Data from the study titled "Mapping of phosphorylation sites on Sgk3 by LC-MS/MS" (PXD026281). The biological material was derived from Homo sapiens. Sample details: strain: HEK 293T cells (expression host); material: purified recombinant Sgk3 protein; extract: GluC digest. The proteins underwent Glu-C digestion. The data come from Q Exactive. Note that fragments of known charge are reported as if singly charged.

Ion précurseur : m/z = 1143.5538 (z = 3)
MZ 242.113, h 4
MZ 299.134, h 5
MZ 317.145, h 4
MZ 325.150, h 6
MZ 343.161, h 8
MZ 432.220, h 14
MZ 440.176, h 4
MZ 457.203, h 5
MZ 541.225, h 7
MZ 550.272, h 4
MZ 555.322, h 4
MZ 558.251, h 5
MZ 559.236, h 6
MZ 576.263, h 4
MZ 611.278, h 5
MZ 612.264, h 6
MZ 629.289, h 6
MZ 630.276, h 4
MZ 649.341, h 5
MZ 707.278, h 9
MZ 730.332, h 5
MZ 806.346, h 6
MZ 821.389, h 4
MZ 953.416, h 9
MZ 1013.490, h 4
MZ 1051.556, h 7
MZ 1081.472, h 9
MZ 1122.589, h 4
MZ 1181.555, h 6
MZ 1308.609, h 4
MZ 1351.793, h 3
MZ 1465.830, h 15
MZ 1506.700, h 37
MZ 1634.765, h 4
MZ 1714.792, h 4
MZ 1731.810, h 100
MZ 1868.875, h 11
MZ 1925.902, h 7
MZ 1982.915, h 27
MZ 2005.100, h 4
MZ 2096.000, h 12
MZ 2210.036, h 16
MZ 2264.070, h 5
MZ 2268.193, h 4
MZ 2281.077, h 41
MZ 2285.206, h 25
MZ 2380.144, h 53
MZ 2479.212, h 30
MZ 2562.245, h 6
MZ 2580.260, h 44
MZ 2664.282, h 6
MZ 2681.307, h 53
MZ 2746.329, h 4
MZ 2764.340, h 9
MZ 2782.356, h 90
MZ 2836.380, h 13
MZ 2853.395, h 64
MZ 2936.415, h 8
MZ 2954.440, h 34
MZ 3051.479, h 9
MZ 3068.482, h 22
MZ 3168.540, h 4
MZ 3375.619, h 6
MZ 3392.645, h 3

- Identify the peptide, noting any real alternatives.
  TGTTNTATTTVVANLGGHPQPTQVQFVC[+57.0215]DRQE (confidence 0.99)

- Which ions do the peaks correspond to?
  y3 432.220 | y5 707.278 | y6 806.346 | y7 953.416 | y8 1081.472 | y10 1308.609 | y12 1506.700 | y13 1634.765 | y14 1731.810 | y15 1868.875 | y16 1925.902 | y17 1982.915 | y18 2096.000 | y19 2210.036 | y20 2281.077 | y21 2380.144 | y22 2479.212 | y23 2580.260 | y24 2681.307 | y25 2782.356 | y26 2853.395 | y27 2954.440 | y28 3068.482 | b6 576.263 | y14-NH3 1714.792 | y20-NH3 2264.070 | y23-H2O 2562.245 | y24-NH3 2664.282 | y25-H2O 2764.340 | y26-NH3 2836.380 | y27-H2O 2936.415 | y28-NH3 3051.479 | b3-H2O 242.113 | b4-H2O 343.161 | b5-H2O 457.203 | b6-H2O 558.251 | b6-NH3 559.236 | b7-H2O 629.289 | b7-NH3 630.276 | b8-H2O 730.332 | TTN-H2O internal 299.134 | TTN internal 317.145

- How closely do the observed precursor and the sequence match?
  Error in ppm: -0.9 (calculated m/z 1143.5548).

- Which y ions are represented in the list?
  y3, y5, y6, y7, y8, y10, y12, y13, y14, y15, y16, y17, y18, y19, y20, y21, y22, y23, y24, y25, y26, y27 and y28.